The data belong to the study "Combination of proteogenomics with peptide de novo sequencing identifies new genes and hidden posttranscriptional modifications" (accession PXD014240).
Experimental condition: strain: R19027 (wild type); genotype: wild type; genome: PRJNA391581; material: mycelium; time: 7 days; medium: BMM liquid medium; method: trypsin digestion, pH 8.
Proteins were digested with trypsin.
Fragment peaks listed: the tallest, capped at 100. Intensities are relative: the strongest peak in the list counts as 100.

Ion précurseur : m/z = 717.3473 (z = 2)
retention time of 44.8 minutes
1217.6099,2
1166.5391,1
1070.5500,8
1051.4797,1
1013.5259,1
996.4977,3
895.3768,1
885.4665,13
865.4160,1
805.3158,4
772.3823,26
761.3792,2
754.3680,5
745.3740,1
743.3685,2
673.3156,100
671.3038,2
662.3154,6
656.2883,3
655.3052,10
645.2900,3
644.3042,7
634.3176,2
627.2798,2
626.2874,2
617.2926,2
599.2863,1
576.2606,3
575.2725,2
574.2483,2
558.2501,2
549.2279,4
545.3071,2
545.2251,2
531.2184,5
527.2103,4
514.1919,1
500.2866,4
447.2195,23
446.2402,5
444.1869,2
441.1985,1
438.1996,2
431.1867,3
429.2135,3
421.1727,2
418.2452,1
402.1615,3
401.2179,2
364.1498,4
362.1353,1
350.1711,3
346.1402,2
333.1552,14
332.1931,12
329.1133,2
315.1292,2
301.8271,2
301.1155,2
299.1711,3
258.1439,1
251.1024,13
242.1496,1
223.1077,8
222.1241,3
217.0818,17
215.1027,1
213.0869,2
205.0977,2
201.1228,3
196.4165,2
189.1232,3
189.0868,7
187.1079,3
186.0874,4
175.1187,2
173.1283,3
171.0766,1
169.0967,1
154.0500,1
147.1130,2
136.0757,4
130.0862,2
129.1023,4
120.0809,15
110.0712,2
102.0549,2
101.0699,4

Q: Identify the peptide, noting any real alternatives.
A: SEFGQLVPEN[Deamidated]GQK (0.95)

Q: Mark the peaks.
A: y1+ (147.1130), y3+ (332.1931), y4+ (447.2195), y5+ (576.2606), y6+ (673.3156), y7+ (772.3823), y8+ (885.4665), y9+ (1013.5259), y10+ (1070.5500), y11+ (1217.6099), b2+ (217.0818), b3+ (364.1498), b4+ (421.1727), b5+ (549.2279), b6+ (662.3154), b7+ (761.3792), y1-H2O+ (129.1023), y1-NH3+ (130.0862), y2-NH3+ (258.1439), y5-H2O+ (558.2501), y6-H2O+ (655.3052), y6-NH3+ (656.2883), y7-H2O+ (754.3680), y9-NH3+ (996.4977), b3-H2O+ (346.1402), b5-H2O+ (531.2184), b6-H2O+ (644.3042), b6-NH3+ (645.2900), b7-H2O+ (743.3685), a2+ (189.0868), a6+ (634.3176), int. GQ (186.0874), int. FG (205.0977), int. QL (242.1496), int. GQL (299.1711), int. N[Deamidated]GQ (301.1155), int. FGQ (333.1552), int. VPEN[Deamidated] (441.1985), int. FGQL (446.2402), int. PEN[Deamidated]GQ (527.2103), Q immonium (101.0699), E immonium (102.0549), F immonium (120.0809)

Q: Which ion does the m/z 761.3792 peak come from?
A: m/z 761.3792 is identified as b7+, representing the first 7 residues (SEFGQLV), charge 1+.

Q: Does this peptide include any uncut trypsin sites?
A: No site was missed.

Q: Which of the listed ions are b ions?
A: b2, b3, b4, b5, b6 and b7.